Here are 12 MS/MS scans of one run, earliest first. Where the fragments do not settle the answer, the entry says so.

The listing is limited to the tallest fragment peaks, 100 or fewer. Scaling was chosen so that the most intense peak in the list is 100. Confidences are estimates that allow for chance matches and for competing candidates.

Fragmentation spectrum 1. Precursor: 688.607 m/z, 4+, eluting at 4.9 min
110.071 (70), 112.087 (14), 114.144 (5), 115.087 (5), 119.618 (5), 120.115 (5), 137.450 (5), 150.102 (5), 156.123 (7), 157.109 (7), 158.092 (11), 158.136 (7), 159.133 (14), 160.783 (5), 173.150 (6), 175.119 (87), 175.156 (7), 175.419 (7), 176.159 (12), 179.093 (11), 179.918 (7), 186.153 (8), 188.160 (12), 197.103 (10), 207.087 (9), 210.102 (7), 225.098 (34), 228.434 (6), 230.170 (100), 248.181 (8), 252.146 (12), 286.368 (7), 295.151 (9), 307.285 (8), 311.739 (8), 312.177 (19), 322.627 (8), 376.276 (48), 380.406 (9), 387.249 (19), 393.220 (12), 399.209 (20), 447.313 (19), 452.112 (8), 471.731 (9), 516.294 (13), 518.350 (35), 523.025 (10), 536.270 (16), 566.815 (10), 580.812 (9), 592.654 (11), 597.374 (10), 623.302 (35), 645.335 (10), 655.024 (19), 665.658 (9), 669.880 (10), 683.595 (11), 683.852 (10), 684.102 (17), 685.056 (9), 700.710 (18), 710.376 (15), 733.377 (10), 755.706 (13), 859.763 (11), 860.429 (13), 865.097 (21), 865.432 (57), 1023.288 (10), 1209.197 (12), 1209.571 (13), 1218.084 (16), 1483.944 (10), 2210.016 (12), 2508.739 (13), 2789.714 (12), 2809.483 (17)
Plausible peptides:
1. [+229.1629]-GK[+229.1629]EEEEEK[+229.1629]EQSHSHSHR at M+1 | 0.98
Calculated monoisotopic mass: 2749.3988 Da
Fragment matches: 110.071 is H immonium; 112.087 is R-NH3 immonium; 157.109 is y1-H2O; 158.092 is y1-NH3; 175.119 is y1; 230.170 is tag ion; 295.151 is y2-NH3; 312.177 is y2; 387.249 is b3^2+; 399.209 is y3; 516.294 is b5^2+; 536.270 is y4; 580.812 is b6^2+; 592.654 is b9^3+; 623.302 is y5; 645.335 is b7^2+; 683.852 is precursor-H2O^4+; 684.102 is precursor-NH3^4+; 860.429 is y12^2+

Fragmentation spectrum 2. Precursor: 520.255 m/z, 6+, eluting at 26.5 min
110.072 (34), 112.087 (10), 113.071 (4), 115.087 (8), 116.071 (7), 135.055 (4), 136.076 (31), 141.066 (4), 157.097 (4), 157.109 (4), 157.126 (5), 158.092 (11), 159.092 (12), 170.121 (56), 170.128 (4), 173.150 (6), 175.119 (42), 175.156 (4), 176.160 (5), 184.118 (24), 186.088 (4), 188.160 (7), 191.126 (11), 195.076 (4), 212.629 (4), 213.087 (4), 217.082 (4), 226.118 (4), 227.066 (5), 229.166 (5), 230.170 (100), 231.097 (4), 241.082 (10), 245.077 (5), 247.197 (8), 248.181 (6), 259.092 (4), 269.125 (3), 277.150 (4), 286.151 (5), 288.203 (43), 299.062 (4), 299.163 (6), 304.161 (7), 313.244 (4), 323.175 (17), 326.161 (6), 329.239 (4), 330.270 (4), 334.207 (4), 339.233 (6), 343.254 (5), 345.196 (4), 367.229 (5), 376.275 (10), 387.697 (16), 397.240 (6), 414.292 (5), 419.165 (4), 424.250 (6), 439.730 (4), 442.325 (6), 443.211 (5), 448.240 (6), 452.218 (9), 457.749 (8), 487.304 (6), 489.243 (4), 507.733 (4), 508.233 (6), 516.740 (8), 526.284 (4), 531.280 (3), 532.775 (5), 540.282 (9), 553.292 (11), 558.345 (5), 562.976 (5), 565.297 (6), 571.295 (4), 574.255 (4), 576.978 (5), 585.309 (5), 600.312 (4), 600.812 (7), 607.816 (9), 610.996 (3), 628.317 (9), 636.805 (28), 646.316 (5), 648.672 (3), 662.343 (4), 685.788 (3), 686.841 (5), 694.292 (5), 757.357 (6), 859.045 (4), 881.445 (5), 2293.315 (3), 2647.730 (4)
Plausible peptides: none found

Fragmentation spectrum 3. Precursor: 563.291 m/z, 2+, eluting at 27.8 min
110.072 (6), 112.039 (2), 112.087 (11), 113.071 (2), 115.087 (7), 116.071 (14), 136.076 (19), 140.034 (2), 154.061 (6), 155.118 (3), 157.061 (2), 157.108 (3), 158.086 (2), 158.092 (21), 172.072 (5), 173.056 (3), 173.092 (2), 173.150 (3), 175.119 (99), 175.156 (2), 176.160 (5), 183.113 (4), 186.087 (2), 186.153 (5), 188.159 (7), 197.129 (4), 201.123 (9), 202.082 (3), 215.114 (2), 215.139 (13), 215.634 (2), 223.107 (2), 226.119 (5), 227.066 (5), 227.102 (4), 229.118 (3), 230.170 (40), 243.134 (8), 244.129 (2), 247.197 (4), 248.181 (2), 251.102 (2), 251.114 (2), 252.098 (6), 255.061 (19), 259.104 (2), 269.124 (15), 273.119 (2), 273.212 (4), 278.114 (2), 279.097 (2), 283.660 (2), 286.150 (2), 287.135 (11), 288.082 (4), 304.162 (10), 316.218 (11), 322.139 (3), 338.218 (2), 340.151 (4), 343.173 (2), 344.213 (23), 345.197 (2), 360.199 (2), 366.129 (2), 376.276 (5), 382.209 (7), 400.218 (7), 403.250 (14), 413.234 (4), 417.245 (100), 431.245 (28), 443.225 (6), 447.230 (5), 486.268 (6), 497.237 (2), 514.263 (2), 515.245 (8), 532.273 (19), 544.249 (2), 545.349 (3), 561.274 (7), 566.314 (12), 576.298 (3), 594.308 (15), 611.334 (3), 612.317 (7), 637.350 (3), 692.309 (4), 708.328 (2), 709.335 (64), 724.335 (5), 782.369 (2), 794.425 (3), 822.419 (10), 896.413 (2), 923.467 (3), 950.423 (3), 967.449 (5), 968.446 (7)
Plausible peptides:
1. [+229.1629]-NSYN[+0.9840]LER | 0.99
Calculated monoisotopic mass: 1124.5665 Da
Fragment matches: 112.087 is R-NH3 immonium; 136.076 is Y immonium; 157.108 is y1-H2O; 158.092 is y1-NH3; 175.119 is y1; 201.123 is int. N[+0.9840]L-CO; 215.139 is int. LE-CO; 223.107 is int. SY-CO; 229.118 is int. N[+0.9840]L; 230.170 is tag ion; 243.134 is int. LE; 251.102 is int. SY; 279.097 is int. YN[+0.9840]; 286.150 is y2-H2O; 287.135 is y2-NH3; 304.162 is y2; 316.218 is a1; 344.213 is b1; 366.129 is int. SYN[+0.9840]; 400.218 is y3-NH3; 403.250 is a2; 413.234 is b2-H2O; 417.245 is y3; 431.245 is b2; 514.263 is y4-H2O; 515.245 is y4-NH3; 532.273 is y4; 566.314 is a3; 576.298 is b3-H2O; 594.308 is b3; 692.309 is b4-NH3; 709.335 is b4; 782.369 is y6; 794.425 is a5; 822.419 is b5

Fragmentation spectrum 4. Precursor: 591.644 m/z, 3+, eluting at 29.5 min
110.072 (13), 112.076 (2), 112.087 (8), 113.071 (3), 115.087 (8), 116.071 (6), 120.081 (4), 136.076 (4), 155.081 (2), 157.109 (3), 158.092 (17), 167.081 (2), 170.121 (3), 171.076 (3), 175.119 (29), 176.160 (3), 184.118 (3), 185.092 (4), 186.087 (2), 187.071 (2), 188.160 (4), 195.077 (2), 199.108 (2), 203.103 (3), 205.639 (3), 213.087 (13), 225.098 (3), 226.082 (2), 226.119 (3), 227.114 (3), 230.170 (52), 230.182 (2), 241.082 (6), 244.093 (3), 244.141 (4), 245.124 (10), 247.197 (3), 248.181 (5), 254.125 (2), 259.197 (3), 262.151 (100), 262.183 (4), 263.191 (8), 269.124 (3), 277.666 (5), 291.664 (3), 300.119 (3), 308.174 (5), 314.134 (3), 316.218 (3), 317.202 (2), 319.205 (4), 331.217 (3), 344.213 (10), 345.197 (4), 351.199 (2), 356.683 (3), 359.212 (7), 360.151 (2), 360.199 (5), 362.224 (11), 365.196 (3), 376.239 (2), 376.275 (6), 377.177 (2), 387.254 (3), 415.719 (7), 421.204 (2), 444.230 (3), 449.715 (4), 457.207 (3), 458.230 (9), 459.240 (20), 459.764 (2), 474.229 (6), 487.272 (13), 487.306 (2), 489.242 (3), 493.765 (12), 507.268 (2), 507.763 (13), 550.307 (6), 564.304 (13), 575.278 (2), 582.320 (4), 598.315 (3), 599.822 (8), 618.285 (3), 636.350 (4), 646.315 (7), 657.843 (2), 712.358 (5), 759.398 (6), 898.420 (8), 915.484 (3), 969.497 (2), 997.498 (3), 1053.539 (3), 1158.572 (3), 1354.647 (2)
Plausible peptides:
1. [+229.1629]-NN[+0.9840]RNEGVLATPDSR | 0.85
2. [+229.1629]-N[+0.9840]NRNEGVLATPDSR | 0.15
Positional isomers that this scan does not fully resolve.
Calculated monoisotopic mass: 1771.9016 Da
Species: Pisum sativum
Fragment matches (top candidate): 112.087 is R-NH3 immonium; 157.109 is y1-H2O; 158.092 is y1-NH3; 175.119 is y1; 185.092 is int. PD-CO; 187.071 is int. EG; 199.108 is int. TP; 213.087 is int. PD; 226.082 is int. NE-H2O; 230.170 is tag ion; 244.093 is int. NE; 244.141 is y2-H2O; 245.124 is y2-NH3; 262.151 is y2; 300.119 is int. PDS; 308.174 is b3^2+; 314.134 is int. TPD; 316.218 is a1; 344.213 is b1; 356.683 is b4-NH3^2+; 360.151 is y3-NH3; 365.196 is b4^2+; 377.177 is y3; 421.204 is b5-NH3^2+; 449.715 is b6-NH3^2+; 457.207 is y4-NH3; 458.230 is b6^2+; 459.240 is b2; 474.229 is y4; 507.763 is b7^2+; 564.304 is b8^2+; 575.278 is y5; 598.315 is b3-NH3; 599.822 is b9^2+; 646.315 is y6; 657.843 is y12^2+; 712.358 is b4-NH3; 759.398 is y7; 898.420 is b6-NH3; 915.484 is y9; 997.498 is b7-NH3; 1158.572 is y11

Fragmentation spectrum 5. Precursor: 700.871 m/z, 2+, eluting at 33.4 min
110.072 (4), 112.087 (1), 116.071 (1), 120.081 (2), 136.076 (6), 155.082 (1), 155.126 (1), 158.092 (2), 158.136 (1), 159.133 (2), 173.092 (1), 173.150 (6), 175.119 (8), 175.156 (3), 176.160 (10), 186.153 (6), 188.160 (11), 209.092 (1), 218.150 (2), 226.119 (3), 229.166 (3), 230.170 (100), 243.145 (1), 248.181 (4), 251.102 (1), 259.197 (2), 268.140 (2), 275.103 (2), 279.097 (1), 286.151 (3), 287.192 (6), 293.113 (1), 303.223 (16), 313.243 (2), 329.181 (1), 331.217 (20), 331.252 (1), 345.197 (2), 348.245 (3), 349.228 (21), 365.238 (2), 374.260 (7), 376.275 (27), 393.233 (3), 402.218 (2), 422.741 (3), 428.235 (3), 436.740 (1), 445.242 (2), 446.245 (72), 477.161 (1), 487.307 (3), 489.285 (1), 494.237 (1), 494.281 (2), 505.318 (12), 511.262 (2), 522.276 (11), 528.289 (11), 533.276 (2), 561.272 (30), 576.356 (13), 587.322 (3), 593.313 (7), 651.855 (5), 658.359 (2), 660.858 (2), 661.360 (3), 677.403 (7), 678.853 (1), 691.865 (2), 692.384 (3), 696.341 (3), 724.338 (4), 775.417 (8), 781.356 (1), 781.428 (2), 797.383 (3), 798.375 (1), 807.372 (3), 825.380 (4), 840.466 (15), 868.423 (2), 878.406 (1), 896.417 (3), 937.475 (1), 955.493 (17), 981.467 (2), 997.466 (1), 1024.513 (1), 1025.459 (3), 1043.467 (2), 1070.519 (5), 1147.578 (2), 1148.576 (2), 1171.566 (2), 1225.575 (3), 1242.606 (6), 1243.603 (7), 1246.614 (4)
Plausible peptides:
1. [+229.1629]-TN[+0.9840]DYTAEK[+229.1629] | 0.99
Calculated monoisotopic mass: 1399.7237 Da
Species: Pisum sativum
Fragment matches: 136.076 is Y immonium; 155.082 is int. TA-H2O; 173.092 is int. TA; 230.170 is tag ion; 251.102 is int. DY-CO; 279.097 is int. DY; 303.223 is a1; 331.217 is b1; 376.275 is y1; 428.235 is b2-H2O; 446.245 is b2; 487.307 is y2-H2O; 505.318 is y2; 533.276 is a3; 561.272 is b3; 576.356 is y3; 677.403 is y4; 691.865 is precursor-H2O^2+; 696.341 is a4; 724.338 is b4; 797.383 is a5; 807.372 is b5-H2O; 825.380 is b5; 840.466 is y5; 868.423 is a6; 878.406 is b6-H2O; 896.417 is b6; 937.475 is y6-H2O; 955.493 is y6; 997.466 is a7; 1025.459 is b7; 1070.519 is y7

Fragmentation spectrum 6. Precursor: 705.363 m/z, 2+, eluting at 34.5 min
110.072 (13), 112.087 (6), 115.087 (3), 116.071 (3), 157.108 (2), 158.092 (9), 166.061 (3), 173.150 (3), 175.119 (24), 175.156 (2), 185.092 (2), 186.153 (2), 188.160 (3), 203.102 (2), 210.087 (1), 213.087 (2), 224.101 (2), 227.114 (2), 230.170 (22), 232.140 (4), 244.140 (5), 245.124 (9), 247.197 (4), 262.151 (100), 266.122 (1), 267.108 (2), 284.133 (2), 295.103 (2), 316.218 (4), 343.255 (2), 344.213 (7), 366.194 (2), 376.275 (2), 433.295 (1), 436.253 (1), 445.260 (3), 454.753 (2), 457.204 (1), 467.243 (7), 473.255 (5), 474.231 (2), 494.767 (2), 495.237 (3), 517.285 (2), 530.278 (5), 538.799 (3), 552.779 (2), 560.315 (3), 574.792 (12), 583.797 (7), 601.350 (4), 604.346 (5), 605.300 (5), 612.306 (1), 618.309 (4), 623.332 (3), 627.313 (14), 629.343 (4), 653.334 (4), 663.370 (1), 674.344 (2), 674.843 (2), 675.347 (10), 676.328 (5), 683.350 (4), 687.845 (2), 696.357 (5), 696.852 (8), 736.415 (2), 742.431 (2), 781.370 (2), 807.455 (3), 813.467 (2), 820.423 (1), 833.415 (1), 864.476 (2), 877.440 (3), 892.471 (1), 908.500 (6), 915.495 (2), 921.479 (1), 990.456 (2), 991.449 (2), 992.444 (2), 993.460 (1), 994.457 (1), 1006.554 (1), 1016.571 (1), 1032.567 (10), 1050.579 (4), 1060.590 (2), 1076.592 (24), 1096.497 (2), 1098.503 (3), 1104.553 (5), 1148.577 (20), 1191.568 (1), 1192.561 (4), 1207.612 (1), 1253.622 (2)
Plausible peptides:
1. [+229.1629]-NEGVLATPDSR, carrying a sodium ion in place of a proton (+21.982 Da) at an undetermined site | 0.90
Species: Pisum sativum
Fragment matches: 112.087 is R-NH3 immonium; 157.108 is y1-H2O; 158.092 is y1-NH3; 175.119 is y1; 230.170 is tag ion; 244.140 is y2-H2O; 245.124 is y2-NH3; 262.151 is y2; 316.218 is a1; 344.213 is b1; 445.260 is a2; 473.255 is b2; 530.278 is b3; 601.350 is a4; 629.343 is b4; 696.357 is precursor-H2O^2+; 696.852 is precursor-NH3^2+; 742.431 is b5; 813.467 is b6; 1148.577 is b9

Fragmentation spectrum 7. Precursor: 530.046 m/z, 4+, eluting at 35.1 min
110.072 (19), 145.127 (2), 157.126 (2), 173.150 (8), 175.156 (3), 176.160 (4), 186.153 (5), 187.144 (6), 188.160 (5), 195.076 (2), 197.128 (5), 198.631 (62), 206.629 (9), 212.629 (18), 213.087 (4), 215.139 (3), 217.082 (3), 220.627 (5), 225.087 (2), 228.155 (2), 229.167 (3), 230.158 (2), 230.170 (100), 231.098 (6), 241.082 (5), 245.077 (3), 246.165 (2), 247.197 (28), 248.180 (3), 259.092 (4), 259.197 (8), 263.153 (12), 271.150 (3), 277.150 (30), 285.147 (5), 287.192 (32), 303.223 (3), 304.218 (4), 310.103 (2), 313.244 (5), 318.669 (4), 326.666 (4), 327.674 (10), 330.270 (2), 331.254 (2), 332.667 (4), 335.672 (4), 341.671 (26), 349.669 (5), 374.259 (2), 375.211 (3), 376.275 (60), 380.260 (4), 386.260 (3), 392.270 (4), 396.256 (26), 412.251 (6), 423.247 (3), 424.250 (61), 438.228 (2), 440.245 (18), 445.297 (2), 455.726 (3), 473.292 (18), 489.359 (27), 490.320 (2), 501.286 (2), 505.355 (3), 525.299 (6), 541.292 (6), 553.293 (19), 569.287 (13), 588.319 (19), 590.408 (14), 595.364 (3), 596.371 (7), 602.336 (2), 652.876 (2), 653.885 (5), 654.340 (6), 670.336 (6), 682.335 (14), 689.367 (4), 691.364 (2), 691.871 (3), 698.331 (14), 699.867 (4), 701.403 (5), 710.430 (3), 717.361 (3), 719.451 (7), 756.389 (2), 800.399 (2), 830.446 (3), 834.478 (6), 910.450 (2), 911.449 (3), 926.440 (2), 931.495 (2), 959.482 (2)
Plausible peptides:
1. [+229.1629]-GH[+15.9949]EEIDK[+229.1629]DETLK[+229.1629] | 0.70
Fragment matches: 110.072 is H immonium; 220.627 is b2^2+; 230.170 is tag ion; 259.197 is a1; 285.147 is b3^2+; 287.192 is b1; 349.669 is b4^2+; 376.275 is y1; 412.251 is a2; 440.245 is b2; 489.359 is y2; 541.292 is a3; 569.287 is b3; 588.319 is int. DK[+229.1629]D; 590.408 is y3; 596.371 is y6^2+; 602.336 is int. K[+229.1629]DE; 653.885 is y7^2+; 670.336 is a4; 698.331 is b4; 699.867 is b8^2+; 701.403 is int. IDK[+229.1629]D; 710.430 is y8^2+; 717.361 is int. DK[+229.1629]DE; 719.451 is y4; 834.478 is y5; 926.440 is b6

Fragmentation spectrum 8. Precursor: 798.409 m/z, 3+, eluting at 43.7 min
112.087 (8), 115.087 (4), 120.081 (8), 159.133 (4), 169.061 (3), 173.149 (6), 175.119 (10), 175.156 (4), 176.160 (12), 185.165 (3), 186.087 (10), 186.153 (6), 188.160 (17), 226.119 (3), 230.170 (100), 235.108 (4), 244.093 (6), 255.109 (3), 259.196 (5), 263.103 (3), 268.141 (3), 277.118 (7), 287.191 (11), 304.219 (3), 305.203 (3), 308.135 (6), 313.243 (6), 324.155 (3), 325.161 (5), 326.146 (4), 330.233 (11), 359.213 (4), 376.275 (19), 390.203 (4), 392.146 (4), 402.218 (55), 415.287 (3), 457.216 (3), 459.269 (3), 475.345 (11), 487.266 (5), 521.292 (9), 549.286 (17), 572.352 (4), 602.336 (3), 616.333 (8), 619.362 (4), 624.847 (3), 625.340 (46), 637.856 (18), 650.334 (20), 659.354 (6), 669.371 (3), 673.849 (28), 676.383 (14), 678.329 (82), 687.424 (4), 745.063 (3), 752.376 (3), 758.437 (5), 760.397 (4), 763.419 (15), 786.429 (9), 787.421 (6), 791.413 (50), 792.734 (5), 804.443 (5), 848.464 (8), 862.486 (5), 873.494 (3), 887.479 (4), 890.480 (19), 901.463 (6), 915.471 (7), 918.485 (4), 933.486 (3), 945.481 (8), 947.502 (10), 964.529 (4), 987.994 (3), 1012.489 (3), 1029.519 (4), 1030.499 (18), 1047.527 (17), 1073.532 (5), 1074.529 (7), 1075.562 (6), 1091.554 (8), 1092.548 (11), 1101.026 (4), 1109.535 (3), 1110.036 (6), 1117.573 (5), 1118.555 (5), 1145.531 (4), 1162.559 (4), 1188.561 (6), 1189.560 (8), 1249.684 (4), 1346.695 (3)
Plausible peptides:
1. [+229.1629]-GDFELVGQRN[+0.9840]ENQGK[+229.1629]EN | 0.99
Calculated monoisotopic mass: 2392.2025 Da
Fragment matches: 112.087 is R-NH3 immonium; 120.081 is F immonium; 186.087 is int. GQ; 230.170 is tag ion; 235.108 is int. DF-CO; 244.093 is y2-H2O; 259.196 is a1; 263.103 is int. DF; 277.118 is int. FE; 287.191 is b1; 390.203 is int. FEL; 392.146 is int. DFE; 402.218 is b2; 415.287 is int. GK[+229.1629]; 457.216 is int. GQRN[+0.9840]; 521.292 is a3; 549.286 is b3; 602.336 is y3-NH3; 616.333 is b9^2+; 619.362 is y3; 650.334 is a4; 659.354 is y4-NH3; 673.849 is b10^2+; 676.383 is y4; 678.329 is b4; 752.376 is y11^2+; 763.419 is a5; 786.429 is y5-H2O; 787.421 is y5-NH3; 791.413 is b5; 792.734 is precursor-NH3^3+; 804.443 is y5; 862.486 is a6; 890.480 is b6; 901.463 is y6-NH3; 918.485 is y6; 947.502 is b7; 987.994 is y15-NH3^2+; 1029.519 is y7-H2O; 1030.499 is y7-NH3; 1047.527 is y7; 1075.562 is b8; 1145.531 is y8-NH3; 1162.559 is y8; 1346.695 is b10

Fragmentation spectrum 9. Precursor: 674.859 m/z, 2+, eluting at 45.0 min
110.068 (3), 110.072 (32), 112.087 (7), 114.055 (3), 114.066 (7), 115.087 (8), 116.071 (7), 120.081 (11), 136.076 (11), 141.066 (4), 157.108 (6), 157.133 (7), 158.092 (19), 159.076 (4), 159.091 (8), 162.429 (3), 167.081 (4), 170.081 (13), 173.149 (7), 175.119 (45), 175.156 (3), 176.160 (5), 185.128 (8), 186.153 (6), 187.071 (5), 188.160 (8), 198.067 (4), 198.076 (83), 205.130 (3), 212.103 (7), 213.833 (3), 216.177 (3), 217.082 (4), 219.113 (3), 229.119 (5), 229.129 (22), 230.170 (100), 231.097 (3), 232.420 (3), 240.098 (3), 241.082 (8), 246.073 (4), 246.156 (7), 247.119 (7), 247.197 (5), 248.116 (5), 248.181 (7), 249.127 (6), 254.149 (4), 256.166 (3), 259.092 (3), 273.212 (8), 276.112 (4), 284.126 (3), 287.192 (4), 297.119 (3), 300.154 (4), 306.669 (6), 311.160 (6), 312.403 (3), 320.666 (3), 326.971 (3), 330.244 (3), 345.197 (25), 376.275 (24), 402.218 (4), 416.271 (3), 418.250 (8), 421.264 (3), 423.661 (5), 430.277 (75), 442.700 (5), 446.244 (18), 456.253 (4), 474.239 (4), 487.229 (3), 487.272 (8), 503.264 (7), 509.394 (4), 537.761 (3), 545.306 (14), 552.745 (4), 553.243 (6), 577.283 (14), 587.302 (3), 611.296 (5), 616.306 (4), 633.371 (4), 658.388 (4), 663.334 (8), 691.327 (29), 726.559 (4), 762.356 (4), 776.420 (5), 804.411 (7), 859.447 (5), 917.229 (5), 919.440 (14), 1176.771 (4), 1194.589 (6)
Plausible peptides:
1. [+229.1629]-DTMNIN[+0.9840]ALAR | 0.99
Calculated monoisotopic mass: 1347.7019 Da
Fragment matches: 112.087 is R-NH3 immonium; 157.108 is y1-H2O; 158.092 is y1-NH3; 175.119 is y1; 229.129 is y2-NH3; 230.170 is tag ion; 246.156 is y2; 256.166 is int. ALA; 300.154 is int. IN[+0.9840]A; 345.197 is b1; 418.250 is a2; 430.277 is y4; 446.244 is b2; 545.306 is y5; 577.283 is b3; 658.388 is y6; 663.334 is a4; 691.327 is b4; 776.420 is a5; 804.411 is b5; 919.440 is b6

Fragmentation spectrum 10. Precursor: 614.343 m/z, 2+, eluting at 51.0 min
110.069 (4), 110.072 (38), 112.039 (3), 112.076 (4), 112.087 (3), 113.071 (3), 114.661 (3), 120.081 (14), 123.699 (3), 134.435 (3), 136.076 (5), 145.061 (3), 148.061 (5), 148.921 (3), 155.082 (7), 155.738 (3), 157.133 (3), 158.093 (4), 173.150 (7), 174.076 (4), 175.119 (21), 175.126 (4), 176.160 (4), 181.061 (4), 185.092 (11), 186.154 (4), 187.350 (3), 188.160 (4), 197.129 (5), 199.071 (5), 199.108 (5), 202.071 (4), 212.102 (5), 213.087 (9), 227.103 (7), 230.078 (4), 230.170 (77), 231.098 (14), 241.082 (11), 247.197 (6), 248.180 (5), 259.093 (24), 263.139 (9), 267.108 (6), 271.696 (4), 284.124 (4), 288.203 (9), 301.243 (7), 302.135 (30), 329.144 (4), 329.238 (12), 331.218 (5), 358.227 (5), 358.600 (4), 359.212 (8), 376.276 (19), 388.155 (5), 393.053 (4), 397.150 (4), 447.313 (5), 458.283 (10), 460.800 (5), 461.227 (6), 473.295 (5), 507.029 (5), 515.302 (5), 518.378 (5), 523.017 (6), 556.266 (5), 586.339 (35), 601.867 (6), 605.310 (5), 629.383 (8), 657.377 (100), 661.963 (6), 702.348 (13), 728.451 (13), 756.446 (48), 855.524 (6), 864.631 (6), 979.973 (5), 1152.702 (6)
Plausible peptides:
1. [+229.1629]-VEGAAVVAAT[-18.0106]E | 0.80
2. [+229.1629]-VEGAAVVAATE[-18.0106] | 0.10
Positional isomers that this scan does not fully resolve.
Species: Pisum sativum
Fragment matches (top candidate): 148.061 is y1; 213.087 is y2-H2O; 230.170 is tag ion; 231.098 is y2; 284.124 is y3-H2O; 301.243 is a1; 302.135 is y3; 329.144 is int. EGAA; 329.238 is b1; 458.283 is b2; 515.302 is b3; 586.339 is b4; 629.383 is a5; 657.377 is b5; 728.451 is a6; 756.446 is b6

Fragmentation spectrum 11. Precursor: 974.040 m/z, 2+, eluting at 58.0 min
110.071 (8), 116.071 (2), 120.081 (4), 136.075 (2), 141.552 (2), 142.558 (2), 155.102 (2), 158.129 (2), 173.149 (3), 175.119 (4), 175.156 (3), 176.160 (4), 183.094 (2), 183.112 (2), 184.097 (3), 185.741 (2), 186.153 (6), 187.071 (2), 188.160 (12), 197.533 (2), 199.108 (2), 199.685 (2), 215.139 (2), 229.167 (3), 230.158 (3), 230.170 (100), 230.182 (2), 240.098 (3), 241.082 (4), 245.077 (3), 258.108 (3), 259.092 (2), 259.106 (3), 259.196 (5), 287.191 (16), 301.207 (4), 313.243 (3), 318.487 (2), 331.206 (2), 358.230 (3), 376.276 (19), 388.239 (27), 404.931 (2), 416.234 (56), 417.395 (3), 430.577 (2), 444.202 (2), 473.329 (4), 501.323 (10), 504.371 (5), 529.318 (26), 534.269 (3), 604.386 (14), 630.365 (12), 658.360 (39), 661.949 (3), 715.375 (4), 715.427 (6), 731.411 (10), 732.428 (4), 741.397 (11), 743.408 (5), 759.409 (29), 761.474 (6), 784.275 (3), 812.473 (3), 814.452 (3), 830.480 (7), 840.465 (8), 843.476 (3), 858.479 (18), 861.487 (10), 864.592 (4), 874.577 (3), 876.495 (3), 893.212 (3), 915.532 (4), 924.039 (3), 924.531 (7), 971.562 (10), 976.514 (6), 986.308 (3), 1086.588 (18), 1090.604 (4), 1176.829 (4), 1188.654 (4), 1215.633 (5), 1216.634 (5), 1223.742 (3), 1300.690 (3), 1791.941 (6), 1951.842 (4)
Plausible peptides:
1. [+229.1629]-GELETVLDEQK[+100.0160]K[+229.1629] | 0.90
Calculated monoisotopic mass: 1946.0614 Da
Species: Pisum sativum
Fragment matches: 230.170 is tag ion; 240.098 is int. EQ-H2O; 245.077 is int. DE; 258.108 is int. EQ; 259.196 is a1; 287.191 is b1; 376.276 is y1; 388.239 is a2; 416.234 is b2; 501.323 is a3; 529.318 is b3; 604.386 is y2; 630.365 is a4; 658.360 is b4; 731.411 is a5; 741.397 is b5-H2O; 759.409 is b5; 830.480 is a6; 840.465 is b6-H2O; 843.476 is y4-H2O; 858.479 is b6; 861.487 is y4; 971.562 is b7; 976.514 is y5; 1086.588 is b8; 1215.633 is b9; 1216.634 is b9 M+1

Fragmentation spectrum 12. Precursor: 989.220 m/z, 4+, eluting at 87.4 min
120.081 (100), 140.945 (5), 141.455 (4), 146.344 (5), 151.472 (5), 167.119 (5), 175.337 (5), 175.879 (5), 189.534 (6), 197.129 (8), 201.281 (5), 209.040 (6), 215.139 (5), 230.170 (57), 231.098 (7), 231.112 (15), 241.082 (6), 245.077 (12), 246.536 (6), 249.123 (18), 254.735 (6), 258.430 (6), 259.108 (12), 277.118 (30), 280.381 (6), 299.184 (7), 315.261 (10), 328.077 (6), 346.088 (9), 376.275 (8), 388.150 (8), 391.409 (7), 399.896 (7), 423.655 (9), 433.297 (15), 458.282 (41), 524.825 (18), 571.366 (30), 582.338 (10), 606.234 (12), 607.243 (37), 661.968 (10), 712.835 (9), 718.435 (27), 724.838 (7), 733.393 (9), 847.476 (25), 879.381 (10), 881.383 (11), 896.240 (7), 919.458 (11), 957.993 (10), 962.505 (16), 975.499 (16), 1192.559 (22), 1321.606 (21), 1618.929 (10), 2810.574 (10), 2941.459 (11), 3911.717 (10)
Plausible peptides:
1. [+229.1629]-IDLFEDDDEFEEFEINEEWDDK[+229.1629]EEGK[+229.1629] at M+2 | 0.90
Calculated monoisotopic mass: 3950.8354 Da
Species: Pisum sativum
Fragment matches: 120.081 is F immonium; 230.170 is tag ion; 245.077 is int. ED; 249.123 is int. FE-CO; 259.108 is int. FE-H2O; 277.118 is int. FE; 315.261 is a1; 346.088 is int. DDD; 376.275 is y1; 433.297 is y2; 458.282 is b2; 524.825 is y5^2+; 571.366 is b3; 582.338 is y6^2+; 718.435 is b4; 847.476 is b5; 962.505 is b6; 975.499 is y12^2+; 1192.559 is b8; 1321.606 is b9

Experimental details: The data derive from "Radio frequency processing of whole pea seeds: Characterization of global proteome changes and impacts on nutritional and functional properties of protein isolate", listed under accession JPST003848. The origin of the sample is Lathyrus oleraceus subsp. oleraceus. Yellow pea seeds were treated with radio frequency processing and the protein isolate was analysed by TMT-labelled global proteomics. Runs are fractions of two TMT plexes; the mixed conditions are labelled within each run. The proteins underwent trypsin digestion. Acquisition: HCD on Q Exactive.